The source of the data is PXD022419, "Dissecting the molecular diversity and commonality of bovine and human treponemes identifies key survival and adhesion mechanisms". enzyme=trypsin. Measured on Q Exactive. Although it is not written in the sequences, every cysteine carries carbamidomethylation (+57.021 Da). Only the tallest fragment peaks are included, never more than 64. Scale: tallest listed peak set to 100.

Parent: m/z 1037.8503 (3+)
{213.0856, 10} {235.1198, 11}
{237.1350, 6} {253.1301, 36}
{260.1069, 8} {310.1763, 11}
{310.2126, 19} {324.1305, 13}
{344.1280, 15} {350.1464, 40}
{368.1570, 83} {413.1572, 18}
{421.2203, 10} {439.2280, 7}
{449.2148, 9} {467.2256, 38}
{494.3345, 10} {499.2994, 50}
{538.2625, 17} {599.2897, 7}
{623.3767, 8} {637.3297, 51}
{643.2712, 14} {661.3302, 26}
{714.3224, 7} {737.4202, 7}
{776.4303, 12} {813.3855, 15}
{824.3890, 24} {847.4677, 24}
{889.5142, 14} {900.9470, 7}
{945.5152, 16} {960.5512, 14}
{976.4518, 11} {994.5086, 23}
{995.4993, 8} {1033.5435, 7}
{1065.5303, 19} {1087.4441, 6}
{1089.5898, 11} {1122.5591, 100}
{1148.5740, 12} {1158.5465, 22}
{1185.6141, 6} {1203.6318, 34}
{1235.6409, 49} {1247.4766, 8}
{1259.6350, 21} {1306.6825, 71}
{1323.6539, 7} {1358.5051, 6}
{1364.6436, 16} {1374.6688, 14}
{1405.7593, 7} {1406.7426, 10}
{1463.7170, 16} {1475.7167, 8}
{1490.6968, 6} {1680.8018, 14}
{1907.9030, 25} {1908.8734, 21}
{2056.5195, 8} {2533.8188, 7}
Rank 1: ETHVPVILAENPMDCVAIGAGLYHDVYK
Confidence: 99%
Molecular formula: C139H215N35O42S2; Mass error: +2.7 ppm; Intensity explained: 57%; Cleavages seen: 17 of 27; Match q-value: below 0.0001
Peaks accounted for: 310.1763 [y2+]; 661.3302 [y5+]; 824.3890 [y6+]; 994.5086 [y8+]; 1065.5303 [y9+]; 1122.5591 [y10+]; 1235.6409 [y11+]; 1306.6825 [y12+]; 1405.7593 [y13+]; 1680.8018 [y15+]; 368.1570 [b3+]; 467.2256 [b4+]; 776.4303 [b7+]; 889.5142 [b8+]; 960.5512 [b9+]; 1089.5898 [b10+]; 1203.6318 [b11+]; 995.4993 [b18++]; 213.0856 [b2-H2O+]; 350.1464 [b3-H2O+]; 449.2148 [b4-H2O+]; 1185.6141 [b11-H2O+]; 439.2280 [a4+]; 237.1350 [int. HV]; 260.1069 [int. CV]; 310.2126 [int. PVI]; 344.1280 [int. PMD]; 494.3345 [int. PVILA]; 623.3767 [int. PVILAE]